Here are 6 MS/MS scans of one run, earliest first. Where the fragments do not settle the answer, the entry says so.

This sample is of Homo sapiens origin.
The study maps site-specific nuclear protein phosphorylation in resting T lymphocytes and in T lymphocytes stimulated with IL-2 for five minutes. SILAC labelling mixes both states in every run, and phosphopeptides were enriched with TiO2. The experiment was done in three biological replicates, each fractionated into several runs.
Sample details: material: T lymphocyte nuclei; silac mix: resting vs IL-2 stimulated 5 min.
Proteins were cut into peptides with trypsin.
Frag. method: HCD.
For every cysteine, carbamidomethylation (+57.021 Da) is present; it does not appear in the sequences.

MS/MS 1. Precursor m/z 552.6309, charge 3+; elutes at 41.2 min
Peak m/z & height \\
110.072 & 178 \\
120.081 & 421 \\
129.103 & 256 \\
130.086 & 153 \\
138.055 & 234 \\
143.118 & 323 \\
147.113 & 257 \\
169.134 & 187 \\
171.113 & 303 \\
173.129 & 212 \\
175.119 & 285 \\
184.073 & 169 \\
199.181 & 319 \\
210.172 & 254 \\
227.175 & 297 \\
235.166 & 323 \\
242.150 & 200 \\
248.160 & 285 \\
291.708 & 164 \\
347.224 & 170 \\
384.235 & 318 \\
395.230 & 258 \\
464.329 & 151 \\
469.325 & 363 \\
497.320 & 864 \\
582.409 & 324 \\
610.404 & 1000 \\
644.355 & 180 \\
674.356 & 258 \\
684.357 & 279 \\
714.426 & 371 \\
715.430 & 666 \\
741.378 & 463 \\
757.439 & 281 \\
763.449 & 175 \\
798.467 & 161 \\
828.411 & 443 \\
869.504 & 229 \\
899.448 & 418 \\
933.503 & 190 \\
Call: VRQILM(ox)ASGSTTFTK
Estimated confidence: 0.99
Runners-up: none found
Modified residues: oxidation on M6 | From protein: Pre-mRNA-processing-splicing factor 8 (PRPF8, Q6P2Q9)
Marked peaks:
610.404  b5
497.320  b4
741.378  y7
828.411  y8
120.081  b2-NH3++
899.448  y9
469.325  a4
582.409  a5
199.181  internal-IL-CO
384.235  b3
227.175  internal-IL
248.160  y2
757.439  b6
684.357  y6
395.230  y3
147.113  y1
129.103  y1-H2O
242.150  internal-QI
130.086  y1-NH3

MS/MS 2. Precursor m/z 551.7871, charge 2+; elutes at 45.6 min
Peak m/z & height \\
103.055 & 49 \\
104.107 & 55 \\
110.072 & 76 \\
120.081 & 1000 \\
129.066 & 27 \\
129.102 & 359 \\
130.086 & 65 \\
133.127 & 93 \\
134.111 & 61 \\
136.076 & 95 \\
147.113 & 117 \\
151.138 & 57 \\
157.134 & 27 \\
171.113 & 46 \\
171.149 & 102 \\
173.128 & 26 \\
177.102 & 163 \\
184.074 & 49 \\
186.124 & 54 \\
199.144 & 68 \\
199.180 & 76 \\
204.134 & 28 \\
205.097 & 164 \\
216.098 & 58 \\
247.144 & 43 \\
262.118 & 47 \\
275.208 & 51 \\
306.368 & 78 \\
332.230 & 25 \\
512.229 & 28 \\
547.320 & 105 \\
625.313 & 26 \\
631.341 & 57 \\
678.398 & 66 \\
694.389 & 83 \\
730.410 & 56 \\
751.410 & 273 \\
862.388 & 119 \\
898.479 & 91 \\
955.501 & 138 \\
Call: FGFGFGGTGKK
Estimated confidence: 0.99
Runners-up: none found
Modified residues: none | From protein: ATP-dependent RNA helicase DDX1 (DDX1, Q92499)
Marked peaks:
120.081  F immonium
129.102  y1-H2O
751.410  y8
205.097  b2
177.102  a2
955.501  y10
147.113  y1
547.320  y6
898.479  y9
694.389  y7
130.086  y1-NH3
216.098  internal-GGT
186.124  internal-GK
275.208  y2
262.118  internal-GFG
332.230  y3

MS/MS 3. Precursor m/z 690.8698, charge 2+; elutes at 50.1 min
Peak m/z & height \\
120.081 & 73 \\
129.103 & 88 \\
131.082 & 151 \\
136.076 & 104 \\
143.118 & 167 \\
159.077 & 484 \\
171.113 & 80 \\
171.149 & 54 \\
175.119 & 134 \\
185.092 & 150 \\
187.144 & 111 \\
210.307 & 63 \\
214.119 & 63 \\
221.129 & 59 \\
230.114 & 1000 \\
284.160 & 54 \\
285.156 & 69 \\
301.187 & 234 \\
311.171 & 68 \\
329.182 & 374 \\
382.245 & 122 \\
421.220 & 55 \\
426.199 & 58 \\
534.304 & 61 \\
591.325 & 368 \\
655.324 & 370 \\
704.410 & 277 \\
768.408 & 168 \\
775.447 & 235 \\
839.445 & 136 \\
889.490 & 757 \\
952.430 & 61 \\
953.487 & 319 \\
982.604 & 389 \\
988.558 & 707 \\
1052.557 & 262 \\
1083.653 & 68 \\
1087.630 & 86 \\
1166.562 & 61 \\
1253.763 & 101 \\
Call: SAAVVNAIGLYM(ox)R
Estimated confidence: 0.99
Runners-up: none found
Modified residues: oxidation on M12 | From protein: Rho guanine nucleotide exchange factor 1 (ARHGEF1, Q92888)
Marked peaks:
230.114  b3
889.490  y8-CH4SO
988.558  y9-CH4SO
159.077  b2
329.182  b4
655.324  y5
591.325  y5-CH4SO
953.487  y8
704.410  y6-CH4SO
1052.557  y9
775.447  y7-CH4SO
301.187  a4
768.408  y6
143.118  internal-AV-CO
131.082  a2
839.445  y7
175.119  y1
136.076  Y immonium
1087.630  y10-CH4SO
171.113  internal-AV
285.156  internal-VNA
311.171  b4-H2O
214.119  internal-VN
534.304  y4-CH4SO
421.220  y3-CH4SO

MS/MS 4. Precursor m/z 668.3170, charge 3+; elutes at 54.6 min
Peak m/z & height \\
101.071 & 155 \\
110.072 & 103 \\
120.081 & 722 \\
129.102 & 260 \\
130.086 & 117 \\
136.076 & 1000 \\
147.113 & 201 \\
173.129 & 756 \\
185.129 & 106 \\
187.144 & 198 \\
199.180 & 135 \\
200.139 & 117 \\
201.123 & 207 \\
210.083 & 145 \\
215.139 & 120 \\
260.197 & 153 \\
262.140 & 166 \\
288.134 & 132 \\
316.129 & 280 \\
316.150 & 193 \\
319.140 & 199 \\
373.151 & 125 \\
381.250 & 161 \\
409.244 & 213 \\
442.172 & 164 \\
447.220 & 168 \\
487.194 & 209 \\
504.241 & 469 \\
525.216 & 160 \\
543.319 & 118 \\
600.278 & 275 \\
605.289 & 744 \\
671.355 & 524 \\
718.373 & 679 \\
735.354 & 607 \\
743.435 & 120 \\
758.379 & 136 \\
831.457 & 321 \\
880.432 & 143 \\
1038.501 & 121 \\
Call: TVDFTQDSNYLLTGGQDK with an M+1 precursor
Estimated confidence: 0.80
Runners-up: TVDFTQDSN(deam)YLLTGGQDK, 0.05
From protein: Serine-threonine kinase receptor-associated protein (STRAP, Q9Y3F4)
Marked peaks for the leading candidate:
136.076  Y immonium
173.129  a2
605.289  y6
120.081  F immonium
718.373  y7
504.241  y5
831.457  y8
129.102  y1-H2O
201.123  b2
147.113  y1
187.144  internal-LT-CO
316.150  b3
447.220  y4
262.140  y2
101.071  Q immonium
215.139  internal-LT
130.086  y1-NH3

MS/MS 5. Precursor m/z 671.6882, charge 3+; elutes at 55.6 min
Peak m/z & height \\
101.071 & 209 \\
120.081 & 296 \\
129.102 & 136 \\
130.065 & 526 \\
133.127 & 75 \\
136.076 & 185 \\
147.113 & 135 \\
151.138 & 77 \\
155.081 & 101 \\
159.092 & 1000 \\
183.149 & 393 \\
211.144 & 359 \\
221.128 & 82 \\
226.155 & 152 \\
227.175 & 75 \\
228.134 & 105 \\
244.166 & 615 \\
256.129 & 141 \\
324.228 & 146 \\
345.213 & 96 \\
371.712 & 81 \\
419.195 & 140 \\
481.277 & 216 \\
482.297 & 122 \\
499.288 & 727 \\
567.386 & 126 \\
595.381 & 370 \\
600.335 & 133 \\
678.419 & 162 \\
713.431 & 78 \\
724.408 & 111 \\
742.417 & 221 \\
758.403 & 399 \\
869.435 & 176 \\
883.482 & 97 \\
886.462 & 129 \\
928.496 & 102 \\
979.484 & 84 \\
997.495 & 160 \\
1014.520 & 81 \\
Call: PLLTGLM(ox)WAQQGTTPGTPK
Estimated confidence: 0.99
Runners-up: none found
Modified residues: oxidation on M7 | From protein: Mannosyl-oligosaccharide glucosidase (MOGS, Q13724)
Marked peaks:
159.092  W immonium
499.288  y5
244.166  y2
758.403  y8
183.149  a2
595.381  b6
211.144  b2
742.417  b7
481.277  y5-H2O
101.071  Q immonium
869.435  y9-NH3
678.419  b7-CH4SO
997.495  y10-NH3
226.155  y2-H2O
324.228  b3
256.129  internal-TPG
419.195  internal-TGLM(ox)
129.102  y1-H2O
147.113  y1
600.335  y6
886.462  y9
567.386  a6
482.297  b5
724.408  b7-H2O
928.496  b8
155.081  internal-PG
345.213  y3
1014.520  y10
227.175  internal-LL

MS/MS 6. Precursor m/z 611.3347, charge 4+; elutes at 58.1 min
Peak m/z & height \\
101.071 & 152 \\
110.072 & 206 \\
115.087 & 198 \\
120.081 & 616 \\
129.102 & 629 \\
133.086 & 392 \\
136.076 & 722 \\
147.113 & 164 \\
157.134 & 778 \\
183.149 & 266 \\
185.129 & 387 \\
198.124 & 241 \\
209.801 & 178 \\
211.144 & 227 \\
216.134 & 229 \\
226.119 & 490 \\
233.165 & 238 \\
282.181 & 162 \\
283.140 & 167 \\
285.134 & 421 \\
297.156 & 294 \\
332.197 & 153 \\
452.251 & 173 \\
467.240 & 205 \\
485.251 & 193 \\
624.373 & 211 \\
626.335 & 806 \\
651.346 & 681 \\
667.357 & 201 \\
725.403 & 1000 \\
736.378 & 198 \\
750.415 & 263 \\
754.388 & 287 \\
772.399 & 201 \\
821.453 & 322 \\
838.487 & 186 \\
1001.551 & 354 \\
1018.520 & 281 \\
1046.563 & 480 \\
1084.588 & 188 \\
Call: HFVTISSPLATQIPQAVGAAYAAK with an M+1 precursor
Estimated confidence: 0.90
Runners-up: none found
Modified residues: none | From protein: 2-oxoisovalerate dehydrogenase subunit alpha, mitochondrial (BCKDHA, P12694)
Marked peaks:
136.076  Y immonium
651.346  y7
129.102  y1-H2O
120.081  F immonium
1046.563  y11
285.134  b2
821.453  y9
297.156  internal-PQA
754.388  b7-H2O
750.415  y8
624.373  internal-PLATQI
110.072  H immonium
467.240  b4-H2O
667.357  b6-H2O
772.399  b7
485.251  b4
452.251  y4
147.113  y1
282.181  internal-PLA
101.071  Q immonium